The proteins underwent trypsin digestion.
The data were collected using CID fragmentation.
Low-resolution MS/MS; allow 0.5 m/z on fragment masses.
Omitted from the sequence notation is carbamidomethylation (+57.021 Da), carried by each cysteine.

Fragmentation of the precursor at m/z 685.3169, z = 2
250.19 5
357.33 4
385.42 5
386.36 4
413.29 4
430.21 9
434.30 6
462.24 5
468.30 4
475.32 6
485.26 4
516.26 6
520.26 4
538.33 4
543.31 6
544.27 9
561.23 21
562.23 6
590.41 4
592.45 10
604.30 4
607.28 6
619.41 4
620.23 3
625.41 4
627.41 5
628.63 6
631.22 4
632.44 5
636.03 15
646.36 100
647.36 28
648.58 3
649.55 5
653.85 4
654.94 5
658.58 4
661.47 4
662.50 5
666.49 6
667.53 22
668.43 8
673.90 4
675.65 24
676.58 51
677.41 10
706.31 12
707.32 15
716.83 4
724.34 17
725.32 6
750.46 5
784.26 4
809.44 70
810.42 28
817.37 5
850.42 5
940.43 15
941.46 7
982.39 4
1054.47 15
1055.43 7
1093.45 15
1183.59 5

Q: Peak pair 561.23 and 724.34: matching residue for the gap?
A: The observed gap, 163.11, agrees with the residue mass of tyrosine (Y), 163.06.

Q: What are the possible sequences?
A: VSENMYPDSSLK, 99%

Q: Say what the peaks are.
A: 646.36 [y6], 809.44 [y7], 676.58 [prec-H2O^2], 810.42 [y7+i], 647.36 [y6+i], 561.23 [b5], 724.34 [b6], 1093.45 [b10-NH3], 707.32 [b6-NH3], 1054.47 [y9], 940.43 [y8], 636.03 [y11^2], 706.31 [b6-H2O], 592.45 [y10^2], 430.21 [b4], 544.27 [b5-NH3], 1055.43 [y9+i], 941.46 [y8+i], 543.31 [b5-H2O], 434.30 [y4], 562.23 [b5+i], 725.32 [b6+i], 1183.59 [y10], 413.29 [b4-NH3]

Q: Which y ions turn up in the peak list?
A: y4, y6, y7, y8, y9, y10 and y11.